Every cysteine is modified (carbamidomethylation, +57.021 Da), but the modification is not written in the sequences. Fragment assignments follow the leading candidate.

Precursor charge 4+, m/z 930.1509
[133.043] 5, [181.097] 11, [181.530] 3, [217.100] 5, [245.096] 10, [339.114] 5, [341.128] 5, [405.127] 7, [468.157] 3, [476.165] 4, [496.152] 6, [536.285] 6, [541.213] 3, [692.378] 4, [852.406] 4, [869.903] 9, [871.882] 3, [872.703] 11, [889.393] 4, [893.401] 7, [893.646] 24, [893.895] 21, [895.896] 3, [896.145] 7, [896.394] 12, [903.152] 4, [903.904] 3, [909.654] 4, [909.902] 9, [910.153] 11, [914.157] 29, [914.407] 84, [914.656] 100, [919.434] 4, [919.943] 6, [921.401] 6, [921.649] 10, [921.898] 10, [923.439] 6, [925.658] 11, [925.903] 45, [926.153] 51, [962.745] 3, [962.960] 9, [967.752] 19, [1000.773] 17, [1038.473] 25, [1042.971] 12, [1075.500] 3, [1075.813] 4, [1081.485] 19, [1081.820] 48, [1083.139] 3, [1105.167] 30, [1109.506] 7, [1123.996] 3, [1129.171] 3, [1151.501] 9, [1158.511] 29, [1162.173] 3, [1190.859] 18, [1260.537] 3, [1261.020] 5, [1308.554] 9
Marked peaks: immonium C(cam) 133.04; b2-CH4SO 181.10; a2 217.10; b2 245.10; b3-CH4SO 341.13; b3 405.13; b4 476.17; y4 536.29; b5-CH4SO 541.21; y6 692.38; y7 852.41; y15^2 869.90; y23^3 872.70; y31^4 893.40; y31^4 M+1 893.65; y31^4 M+2 893.90; p-CH4SO^4 914.16; p-CH4SO^4 M+1 914.41; p-CH4SO^4 M+2 914.66; y16^2 919.43; y16^2 M+1 919.94; y8 923.44; p-H2O^4 925.66; p-NH3^4 925.90; p-NH3^4 M+1 926.15; y17^2 962.96; y25^3 967.75; y26^3 1000.77; y27^3 1038.47; y18^2 1042.97; y28^3 1081.49; y28^3 M+1 1081.82; y29^3 1105.17; y10 1109.51; y20^2 1151.50; y30^3 1158.51; y31^3 1190.86; y23^2 1308.55
First choice: M[Oxidation]PCAELVREPGCGCCSVCARLEGEACGVYTPR
Estimated confidence: 0.99
Modifications: oxidation on M1
Monoisotopic mass: 3716.5755 Da
Matched intensity: 84%
Backbone bonds with an ion: 18 of 31
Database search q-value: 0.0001
Taxon: Homo sapiens
Observed mass: 3716.574 Da
Order not fixed by the main ion series: R8-E9, P10-C12, G13-C14, C18-E22, G23-E24, G27-V28, Y29-R32

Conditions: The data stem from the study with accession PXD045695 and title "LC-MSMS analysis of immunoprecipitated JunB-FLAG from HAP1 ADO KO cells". The sample was sourced from Homo sapiens. Sample conditions: strain: HAP1; material: cells; genotype: ADO knockout, transfected with JUNB-FLAG plasmid; health: chronic myelogenous leukemia derived cell line; treatment: non-targeting control siRNA; dose: 25 nM siRNA; medium: IMDM; extract: JUNB-FLAG immunoprecipitation (Flag-Trap), Arg-C digest. The instrument was Orbitrap Eclipse, and the fragmentation method was HCD.